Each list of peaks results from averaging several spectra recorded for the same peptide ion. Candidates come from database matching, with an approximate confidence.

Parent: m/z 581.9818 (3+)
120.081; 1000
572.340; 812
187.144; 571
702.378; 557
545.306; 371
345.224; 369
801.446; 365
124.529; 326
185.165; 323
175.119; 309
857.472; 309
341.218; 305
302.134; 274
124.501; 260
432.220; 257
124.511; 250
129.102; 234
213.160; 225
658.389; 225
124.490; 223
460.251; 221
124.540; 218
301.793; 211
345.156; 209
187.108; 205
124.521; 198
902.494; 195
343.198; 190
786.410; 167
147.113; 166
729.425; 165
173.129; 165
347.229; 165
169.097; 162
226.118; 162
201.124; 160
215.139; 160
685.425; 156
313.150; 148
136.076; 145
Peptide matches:
1) TIQVSMVQGDIPQSLK - strong, 90%
Modifications: none | Share of listed intensity explained: 29% | Cleavages seen: 7 of 15 | Taxon: Escherichia coli | Order taken from the database: T1-I2, V4-Q8, G9-D10, P12-Q13, S14-L15
Assigned peaks: 147.11 y1; 347.23 y3; 572.34 y5; 685.43 y6; 857.47 y8; 215.14 b2; 343.20 b3; 129.10 y1-H2O; 187.14 a2; 313.15 internal PQS; 341.22 internal IQV

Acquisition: The sample was taken from Escherichia coli. Fragmentation = HCD.